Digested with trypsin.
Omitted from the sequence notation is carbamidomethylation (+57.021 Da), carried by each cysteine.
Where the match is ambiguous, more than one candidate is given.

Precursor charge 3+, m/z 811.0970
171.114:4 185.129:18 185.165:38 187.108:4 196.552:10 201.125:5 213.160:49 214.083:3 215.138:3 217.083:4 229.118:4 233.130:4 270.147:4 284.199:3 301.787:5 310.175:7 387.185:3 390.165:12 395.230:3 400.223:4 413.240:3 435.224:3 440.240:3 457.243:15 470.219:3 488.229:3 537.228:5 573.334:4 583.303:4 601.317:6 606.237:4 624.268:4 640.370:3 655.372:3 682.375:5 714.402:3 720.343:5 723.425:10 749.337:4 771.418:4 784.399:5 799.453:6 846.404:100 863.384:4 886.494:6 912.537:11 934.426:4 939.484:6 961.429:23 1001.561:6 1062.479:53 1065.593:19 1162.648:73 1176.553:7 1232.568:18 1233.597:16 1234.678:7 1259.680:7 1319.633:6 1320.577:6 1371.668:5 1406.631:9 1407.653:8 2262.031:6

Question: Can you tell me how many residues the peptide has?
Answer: Length: 22 residues.

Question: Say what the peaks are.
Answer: y2 310.175; y3 457.243; y5 749.337; y6 846.404; y7 961.429; y8 1062.479; y10 1232.568; y11 1319.633; y12 1406.631; b2 213.160; b8 799.453; b9 912.537; a2 185.165; internal GI 171.114; internal AL 185.129; internal VS 187.108; internal TV 201.125; internal IT 215.138; internal TD 217.083; internal VE 229.118; internal GITD 387.185; internal PYE 390.165; internal VEAL 413.240

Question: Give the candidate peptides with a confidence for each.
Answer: VLVSTVEALLSSGITDPYEFYK [0.99]

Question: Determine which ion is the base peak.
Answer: At m/z 846.404: y6, corresponding to the last 6 residues (PYEFYK), charge 1+.

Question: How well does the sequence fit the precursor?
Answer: Compared with the calculated m/z (811.0929), the error amounts to +5.0 ppm.

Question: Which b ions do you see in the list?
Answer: b2, b8 and b9.